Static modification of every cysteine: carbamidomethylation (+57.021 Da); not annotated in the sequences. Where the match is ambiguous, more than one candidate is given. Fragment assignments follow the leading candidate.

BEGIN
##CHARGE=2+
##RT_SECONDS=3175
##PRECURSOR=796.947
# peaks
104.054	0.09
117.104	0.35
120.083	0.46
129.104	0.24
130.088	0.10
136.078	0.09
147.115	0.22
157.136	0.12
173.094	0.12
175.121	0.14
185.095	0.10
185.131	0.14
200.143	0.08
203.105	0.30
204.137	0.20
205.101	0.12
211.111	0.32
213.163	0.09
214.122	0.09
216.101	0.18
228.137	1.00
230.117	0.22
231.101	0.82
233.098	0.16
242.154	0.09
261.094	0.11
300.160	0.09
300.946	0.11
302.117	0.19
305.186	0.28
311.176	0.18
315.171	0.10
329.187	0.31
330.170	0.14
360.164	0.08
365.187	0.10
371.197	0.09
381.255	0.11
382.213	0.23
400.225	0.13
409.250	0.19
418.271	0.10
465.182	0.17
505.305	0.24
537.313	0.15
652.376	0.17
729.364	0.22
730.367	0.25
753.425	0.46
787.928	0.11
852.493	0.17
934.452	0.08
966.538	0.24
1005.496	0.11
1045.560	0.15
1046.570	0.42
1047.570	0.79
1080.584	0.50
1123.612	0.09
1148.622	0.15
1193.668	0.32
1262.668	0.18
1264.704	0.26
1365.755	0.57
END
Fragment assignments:
mz,ion
147.115,y1
204.137,y2
305.186,y3
418.271,y4
505.305,y5
652.376,y6
753.425,y7
852.493,y8
966.538,y9
1080.584,y10
1193.668,y11
1264.704,y12
1365.755,y13
228.137,b2
329.187,b3
400.225,b4
129.104,y1-H2O
130.088,y1-NH3
211.111,b2-NH3
311.176,b3-H2O
382.213,b4-H2O
200.143,a2
157.136,AL-CO internal
173.094,TA internal
185.131,AL internal
214.122,NV internal
230.117,QT internal
315.171,NVT internal
120.083,imm. F
Sequence: VQTALNNVTFSLTGK
ID confidence: 99%
Modified residues: none
Molecular formula: C70H117N19O23
Explained intensity: 54%
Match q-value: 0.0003
Protein: Signal transduction histidine-protein kinase ArlS (BTBSAS_20221, A0A1D2KQU3)
Residues the ladder does not order: V1-Q2

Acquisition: Sample conditions: material: bacterial cells; medium: meat simulation medium; time: exponential growth phase. Protein cleavage by trypsin. The peptide ions were fragmented by HCD; the mass spectrometer was Q Exactive HF-X.